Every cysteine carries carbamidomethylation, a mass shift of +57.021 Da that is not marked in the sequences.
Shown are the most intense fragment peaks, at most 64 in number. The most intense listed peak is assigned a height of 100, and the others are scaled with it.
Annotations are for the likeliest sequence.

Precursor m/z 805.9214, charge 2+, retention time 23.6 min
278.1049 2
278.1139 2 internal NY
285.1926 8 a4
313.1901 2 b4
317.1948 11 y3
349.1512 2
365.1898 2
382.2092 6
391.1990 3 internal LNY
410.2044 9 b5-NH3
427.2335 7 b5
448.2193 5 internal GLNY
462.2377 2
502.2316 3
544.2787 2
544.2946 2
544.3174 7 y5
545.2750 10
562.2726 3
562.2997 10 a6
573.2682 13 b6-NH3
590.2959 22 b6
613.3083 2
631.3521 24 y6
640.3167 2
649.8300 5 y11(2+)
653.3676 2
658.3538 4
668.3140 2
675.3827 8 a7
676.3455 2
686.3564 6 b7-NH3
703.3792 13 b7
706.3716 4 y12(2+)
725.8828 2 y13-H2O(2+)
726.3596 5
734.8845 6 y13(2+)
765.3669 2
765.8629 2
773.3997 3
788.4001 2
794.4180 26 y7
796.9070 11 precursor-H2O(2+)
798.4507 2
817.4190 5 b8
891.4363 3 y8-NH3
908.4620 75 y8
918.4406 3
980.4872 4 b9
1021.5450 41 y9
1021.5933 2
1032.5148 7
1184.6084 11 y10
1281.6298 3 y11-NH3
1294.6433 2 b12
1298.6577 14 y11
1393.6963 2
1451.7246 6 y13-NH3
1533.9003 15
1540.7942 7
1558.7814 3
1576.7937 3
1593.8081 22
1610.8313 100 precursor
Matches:
1. AAGLNYINYSNIAAR (99%)
Chemical formula: C71H111N21O22
Precursor mass error: +4.3 ppm
Matched intensity: 78%
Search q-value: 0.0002
Residues the ladder does not order: N11-I12, A13-R15

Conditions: Enzyme: trypsin. Instrument: timsTOF Pro.